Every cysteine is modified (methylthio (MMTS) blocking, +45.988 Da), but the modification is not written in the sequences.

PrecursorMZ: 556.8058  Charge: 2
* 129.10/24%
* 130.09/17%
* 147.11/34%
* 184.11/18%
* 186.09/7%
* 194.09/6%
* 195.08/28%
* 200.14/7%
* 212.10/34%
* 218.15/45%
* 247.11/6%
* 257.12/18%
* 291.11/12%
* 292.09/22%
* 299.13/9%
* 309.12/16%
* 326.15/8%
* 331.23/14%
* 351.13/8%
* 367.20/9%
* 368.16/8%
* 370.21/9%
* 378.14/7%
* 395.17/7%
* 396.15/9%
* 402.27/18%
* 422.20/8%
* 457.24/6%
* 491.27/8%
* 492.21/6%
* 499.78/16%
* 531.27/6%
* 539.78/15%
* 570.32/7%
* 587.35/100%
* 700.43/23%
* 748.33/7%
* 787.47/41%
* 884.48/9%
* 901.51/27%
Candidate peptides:
1) NPNSIGQAIAK (0.99)
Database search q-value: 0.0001; From protein: arginine--tRNA ligase (AXG93_3459s1170, A0A176W4C6); Protein's organism: Marchantia polymorpha; Residues the ladder does not order: G6-Q7
Peak assignments:
129.10  y1-H2O
130.09  y1-NH3
147.11  y1
184.11  a2
186.09  internal GQ
194.09  b2-H2O
195.08  b2-NH3
200.14  y2-H2O
212.10  b2
218.15  y2
257.12  internal GQA
299.13  internal PNS
309.12  b3-NH3
326.15  b3
331.23  y3
370.21  internal IGQA
395.17  b4-H2O
396.15  b4-NH3
402.27  y4
491.27  y10-NH3²⁺
499.78  y10²⁺
570.32  y6-NH3
587.35  y6
700.43  y7
787.47  y8
884.48  y9-NH3
901.51  y9

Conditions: The sample comes from Marchantia polymorpha. Peptides were generated by digestion with trypsin. Instrument used: Orbitrap Exploris 480. Fragmentation used: HCD.